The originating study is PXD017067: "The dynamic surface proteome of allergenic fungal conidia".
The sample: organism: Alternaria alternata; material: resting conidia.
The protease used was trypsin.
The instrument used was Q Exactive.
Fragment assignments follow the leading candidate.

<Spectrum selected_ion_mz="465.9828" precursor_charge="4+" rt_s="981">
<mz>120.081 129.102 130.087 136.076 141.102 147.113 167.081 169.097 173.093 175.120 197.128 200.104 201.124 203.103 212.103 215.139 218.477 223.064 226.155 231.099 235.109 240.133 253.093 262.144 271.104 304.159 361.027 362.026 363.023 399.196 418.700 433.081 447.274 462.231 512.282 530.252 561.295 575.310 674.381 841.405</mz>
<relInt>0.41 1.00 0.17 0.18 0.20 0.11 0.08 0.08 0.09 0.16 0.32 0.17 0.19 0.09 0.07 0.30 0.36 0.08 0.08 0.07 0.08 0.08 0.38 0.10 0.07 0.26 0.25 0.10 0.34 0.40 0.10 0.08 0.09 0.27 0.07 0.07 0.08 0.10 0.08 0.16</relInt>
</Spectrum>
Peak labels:
- 147.113: y1
- 262.144: y2
- 399.196: y3
- 200.104: y3(2+)
- 512.282: y4
- 841.405: y7
- 169.097: b2
- 129.102: y1-H2O
- 130.087: y1-NH3
- 141.102: a2
Possible peptides:
#1 APNKEHTEIEEALHDK (0.90)
Chemical formula: C79H125N23O29; Calculated mass: 1859.9014 Da; Precursor error: +0.4 ppm; Share of listed intensity explained: 33%; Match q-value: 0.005; Precursor neutral mass: 1859.902 Da